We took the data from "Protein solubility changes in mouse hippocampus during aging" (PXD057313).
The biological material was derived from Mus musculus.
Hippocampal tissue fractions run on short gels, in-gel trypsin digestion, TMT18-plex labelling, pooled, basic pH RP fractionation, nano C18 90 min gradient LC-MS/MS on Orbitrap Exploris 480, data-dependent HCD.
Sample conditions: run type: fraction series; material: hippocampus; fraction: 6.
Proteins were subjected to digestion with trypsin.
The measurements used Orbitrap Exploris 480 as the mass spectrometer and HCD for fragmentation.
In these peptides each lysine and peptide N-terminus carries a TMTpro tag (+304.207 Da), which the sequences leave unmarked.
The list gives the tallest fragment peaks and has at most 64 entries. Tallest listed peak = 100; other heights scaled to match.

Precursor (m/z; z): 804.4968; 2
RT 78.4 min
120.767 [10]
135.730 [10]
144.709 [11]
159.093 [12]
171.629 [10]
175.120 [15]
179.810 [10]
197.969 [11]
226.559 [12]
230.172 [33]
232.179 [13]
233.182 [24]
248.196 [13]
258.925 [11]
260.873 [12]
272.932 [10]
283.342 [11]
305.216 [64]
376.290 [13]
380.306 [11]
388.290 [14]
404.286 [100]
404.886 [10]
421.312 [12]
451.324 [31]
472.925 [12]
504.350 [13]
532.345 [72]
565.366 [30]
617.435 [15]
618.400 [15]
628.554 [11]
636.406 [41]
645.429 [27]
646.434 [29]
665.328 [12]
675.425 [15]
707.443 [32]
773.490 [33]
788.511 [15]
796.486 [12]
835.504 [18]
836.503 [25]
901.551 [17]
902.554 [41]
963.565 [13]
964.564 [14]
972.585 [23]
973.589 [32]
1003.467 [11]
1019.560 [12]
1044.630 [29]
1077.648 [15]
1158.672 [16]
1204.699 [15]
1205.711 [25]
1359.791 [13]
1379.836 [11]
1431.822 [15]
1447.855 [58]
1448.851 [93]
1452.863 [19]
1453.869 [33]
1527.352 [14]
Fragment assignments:
| m/z | ion |
|---|---|
| 451.324 | y1 |
| 565.366 | y2 |
| 636.406 | y3 |
| 707.443 | y4 |
| 835.504 | y5 |
| 963.565 | y6 |
| 1204.699 | y8 |
| 404.286 | b1 |
| 532.345 | b2 |
| 645.429 | b3 |
| 773.490 | b4 |
| 901.551 | b5 |
| 972.585 | b6 |
| 376.290 | a1 |
| 504.350 | a2 |
| 617.435 | a3 |
| 305.216 | cleaved tag |
| 964.564 | y6+i |
Top candidate: VQIQQAANK 99%
Calculated monoisotopic mass: 1606.9652 Da
Error: +8.6 ppm
Matched intensity: 40%
Bonds covered: 8 of 8
Source protein: Ral guanine nucleotide dissociation stimulator-like 1 (Rgl1, Q60695)
Residues: 32-40
Taxon: Mus musculus
Measured neutral mass: 1606.979 Da